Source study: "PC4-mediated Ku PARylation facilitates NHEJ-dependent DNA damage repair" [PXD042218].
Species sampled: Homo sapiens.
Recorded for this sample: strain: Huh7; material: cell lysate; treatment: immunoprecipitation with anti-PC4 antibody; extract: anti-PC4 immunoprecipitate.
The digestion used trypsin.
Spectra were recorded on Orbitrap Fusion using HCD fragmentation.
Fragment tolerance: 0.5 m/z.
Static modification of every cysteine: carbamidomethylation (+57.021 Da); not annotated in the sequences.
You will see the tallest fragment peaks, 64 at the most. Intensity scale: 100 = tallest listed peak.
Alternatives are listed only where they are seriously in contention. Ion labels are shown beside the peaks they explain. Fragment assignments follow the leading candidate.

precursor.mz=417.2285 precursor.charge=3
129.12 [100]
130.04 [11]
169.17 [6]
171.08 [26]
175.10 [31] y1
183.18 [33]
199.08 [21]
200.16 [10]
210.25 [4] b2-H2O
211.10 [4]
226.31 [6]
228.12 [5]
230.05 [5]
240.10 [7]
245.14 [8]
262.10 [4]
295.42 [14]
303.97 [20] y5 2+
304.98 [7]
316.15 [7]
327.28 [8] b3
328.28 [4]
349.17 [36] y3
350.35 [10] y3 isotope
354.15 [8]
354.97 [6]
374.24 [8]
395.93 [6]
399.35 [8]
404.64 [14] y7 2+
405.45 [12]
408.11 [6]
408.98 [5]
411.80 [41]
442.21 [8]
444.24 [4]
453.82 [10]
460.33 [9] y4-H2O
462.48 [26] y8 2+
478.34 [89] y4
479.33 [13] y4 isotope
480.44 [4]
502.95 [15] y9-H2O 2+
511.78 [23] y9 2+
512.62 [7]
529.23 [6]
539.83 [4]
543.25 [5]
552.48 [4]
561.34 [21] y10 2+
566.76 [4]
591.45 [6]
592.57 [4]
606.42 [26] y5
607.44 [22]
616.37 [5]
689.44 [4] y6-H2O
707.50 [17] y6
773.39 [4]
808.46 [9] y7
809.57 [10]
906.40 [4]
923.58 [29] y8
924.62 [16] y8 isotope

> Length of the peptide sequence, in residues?
The peptide is 11 residues long.

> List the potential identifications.
* KVVDTTKESSR [firm]

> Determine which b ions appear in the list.
b3.

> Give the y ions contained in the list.
y1, y3, y4, y5, y6, y7, y8, y9 and y10.

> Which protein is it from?
Treacle protein (TCOF1, Q13428), residues 1329 to 1339.

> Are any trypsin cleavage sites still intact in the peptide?
2 altogether: after K1 and K7.